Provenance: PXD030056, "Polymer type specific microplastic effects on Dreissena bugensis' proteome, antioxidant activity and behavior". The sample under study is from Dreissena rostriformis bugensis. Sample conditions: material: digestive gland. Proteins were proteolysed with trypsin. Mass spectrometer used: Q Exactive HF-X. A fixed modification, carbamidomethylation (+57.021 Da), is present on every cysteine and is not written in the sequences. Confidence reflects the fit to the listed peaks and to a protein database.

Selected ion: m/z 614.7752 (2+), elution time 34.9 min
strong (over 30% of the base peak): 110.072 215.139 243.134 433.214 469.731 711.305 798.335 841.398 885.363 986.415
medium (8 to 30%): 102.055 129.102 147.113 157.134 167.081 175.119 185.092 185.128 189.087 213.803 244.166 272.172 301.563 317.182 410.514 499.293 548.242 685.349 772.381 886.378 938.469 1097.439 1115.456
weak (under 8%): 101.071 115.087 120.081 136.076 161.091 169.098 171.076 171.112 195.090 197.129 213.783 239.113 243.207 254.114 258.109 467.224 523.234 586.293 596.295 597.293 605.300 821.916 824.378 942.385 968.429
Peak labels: {"imm(E)": 102.055, "imm(Y)": 136.076, "TS-CO internal": 161.091, "TS-H2O internal": 171.076, "y1": 175.119, "TS internal": 189.087, "a2": 215.139, "b2": 243.134, "y4": 433.214, "y5": 548.242, "y6": 711.305, "y7": 798.335, "y8": 885.363, "y9": 986.415, "y10-H2O": 1097.439, "y10": 1115.456}
Rank 1: IETSSYDGSNR
Reliability: secure
Molecular formula: C49H77N15O22
Error: -0.7 ppm
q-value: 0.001
Neutral mass: 1227.536 Da
Order not fixed by the main ion series: G8-N10